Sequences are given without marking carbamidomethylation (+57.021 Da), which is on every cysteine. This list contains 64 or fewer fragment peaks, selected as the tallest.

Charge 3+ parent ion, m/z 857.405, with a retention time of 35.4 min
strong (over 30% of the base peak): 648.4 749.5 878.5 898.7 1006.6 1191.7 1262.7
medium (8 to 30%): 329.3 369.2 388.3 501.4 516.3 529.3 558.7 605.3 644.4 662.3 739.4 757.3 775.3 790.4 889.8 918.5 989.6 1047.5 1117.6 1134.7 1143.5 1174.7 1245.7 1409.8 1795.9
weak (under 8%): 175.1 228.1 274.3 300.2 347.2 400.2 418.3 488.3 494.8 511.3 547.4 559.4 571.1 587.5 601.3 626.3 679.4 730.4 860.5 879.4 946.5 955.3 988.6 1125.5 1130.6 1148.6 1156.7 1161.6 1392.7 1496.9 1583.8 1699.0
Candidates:
#1 SSATAEDLPDSSFAGQQETFLNVR (confidence 99%)
PTMs: none | Molecular formula: C109H168N30O42 | Monoisotopic mass: 2569.1932 Da | Share of listed intensity explained: 81% | Cleavages seen: 19 of 23 | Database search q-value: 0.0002 | Observed mass: 2569.193 Da | Order not fixed by the main ion series: S1-T4, V23-R24
Fragment assignments: 228.1 b3-H2O | 274.3 y2 | 329.3 b4-H2O | 347.2 b4 | 388.3 y3 | 400.2 b5-H2O | 418.3 b5 | 501.4 y4 | 529.3 b6-H2O | 547.4 b6 | 644.4 b7-H2O | 648.4 y5 | 662.3 b7 | 749.5 y6 | 757.3 b8-H2O | 775.3 b8 | 860.5 y7-H2O | 878.5 y7 | 879.4 y7+i | 889.8 y16-H2O²⁺ or y16-NH3²⁺ | 898.7 y16²⁺ | 955.3 y17²⁺ | 988.6 y8-H2O | 989.6 y8-NH3 | 1006.6 y8 | 1117.6 y9-NH3 | 1134.7 y9 | 1143.5 b12-H2O | 1161.6 b12 | 1174.7 y10-NH3 | 1191.7 y10 | 1245.7 y11-NH3 | 1262.7 y11 | 1392.7 y12-NH3 | 1409.8 y12 | 1496.9 y13 | 1583.8 y14 | 1699.0 y15 | 1795.9 y16

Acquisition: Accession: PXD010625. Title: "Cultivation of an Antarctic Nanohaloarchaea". Cleaved with trypsin. MS used: Orbitrap Fusion Lumos. Fragment m/z values are accurate only to about 0.5.